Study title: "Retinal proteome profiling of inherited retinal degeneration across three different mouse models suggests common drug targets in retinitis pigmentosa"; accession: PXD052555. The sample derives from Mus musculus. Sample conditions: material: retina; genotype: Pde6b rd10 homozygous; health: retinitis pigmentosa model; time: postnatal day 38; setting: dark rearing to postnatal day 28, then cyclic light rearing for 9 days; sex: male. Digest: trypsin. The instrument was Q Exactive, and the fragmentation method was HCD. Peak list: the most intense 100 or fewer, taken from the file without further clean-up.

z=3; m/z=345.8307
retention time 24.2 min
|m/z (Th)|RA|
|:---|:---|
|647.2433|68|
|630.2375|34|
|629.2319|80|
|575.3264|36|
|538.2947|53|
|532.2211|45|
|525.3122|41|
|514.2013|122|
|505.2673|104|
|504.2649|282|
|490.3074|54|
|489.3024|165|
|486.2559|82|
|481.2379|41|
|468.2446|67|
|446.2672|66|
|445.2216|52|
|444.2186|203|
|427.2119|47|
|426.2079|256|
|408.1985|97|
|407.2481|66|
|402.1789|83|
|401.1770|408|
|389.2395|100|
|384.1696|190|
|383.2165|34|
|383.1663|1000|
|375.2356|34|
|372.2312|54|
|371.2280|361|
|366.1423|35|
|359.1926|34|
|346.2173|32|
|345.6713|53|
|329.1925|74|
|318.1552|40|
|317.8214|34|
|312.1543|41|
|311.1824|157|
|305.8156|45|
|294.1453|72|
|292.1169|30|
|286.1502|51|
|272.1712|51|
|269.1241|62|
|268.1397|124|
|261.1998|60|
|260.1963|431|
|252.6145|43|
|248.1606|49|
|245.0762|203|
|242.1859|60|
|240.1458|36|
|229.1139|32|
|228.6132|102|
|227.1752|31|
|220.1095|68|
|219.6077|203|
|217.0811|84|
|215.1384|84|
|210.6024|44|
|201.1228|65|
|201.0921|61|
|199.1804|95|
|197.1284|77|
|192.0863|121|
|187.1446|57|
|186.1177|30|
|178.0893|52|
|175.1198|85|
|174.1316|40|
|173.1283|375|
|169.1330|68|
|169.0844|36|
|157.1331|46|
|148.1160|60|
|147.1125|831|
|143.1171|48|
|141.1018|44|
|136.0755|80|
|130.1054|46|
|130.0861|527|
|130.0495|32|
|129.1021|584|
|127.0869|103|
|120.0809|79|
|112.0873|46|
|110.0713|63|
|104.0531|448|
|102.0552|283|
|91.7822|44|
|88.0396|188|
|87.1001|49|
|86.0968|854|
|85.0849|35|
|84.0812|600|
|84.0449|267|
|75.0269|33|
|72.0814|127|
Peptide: ERDMDELK
Posterior probability: 0.99
Modifications: none; Mass error: +0.0 ppm; Matched intensity: 68%; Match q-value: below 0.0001; Taxon: Mus musculus; Measured neutral mass: 1034.470 Da; Stretches of unproven order: E1-R2
What each peak is: b(3)-H2O at 383.17, immonium L/I at 86.10, y(1) at 147.11, immonium K-NH3 at 84.08, y(1)-H2O at 129.10, y(1)-NH3 at 130.09, immonium M at 104.05, y(2) at 260.20, b(3) at 401.18, y(3)-H2O at 371.23, a(1) at 102.06, y(4) at 504.26, immonium E-H2O at 84.04, int. DE at 245.08, b(3)-H2O isotope at 384.17, immonium D at 88.04, b(2)-H2O at 268.14, b(4)-H2O at 514.20, b(3)-H2O++ at 192.09, y(4) isotope at 505.27, y(3) at 389.24, int. DE-CO at 217.08, b(3) isotope at 402.18, y(4)-H2O at 486.26, b(5)-H2O at 629.23, b(5) at 647.24, b(2)-NH3 at 269.12, b(3)++ at 201.09, y(2) isotope at 261.20, y(2)-H2O at 242.19, y(1) isotope at 148.12, y(3)-H2O isotope at 372.23, b(2) at 286.15, immonium L/I isotope at 87.10, immonium R-NH3 at 112.09, y(1)-H2O isotope at 130.11, b(4) at 532.22, y(5)++ at 318.16, immonium K-NH3 isotope at 85.08, b(5)-H2O isotope at 630.24, y(3)-H2O++ at 186.12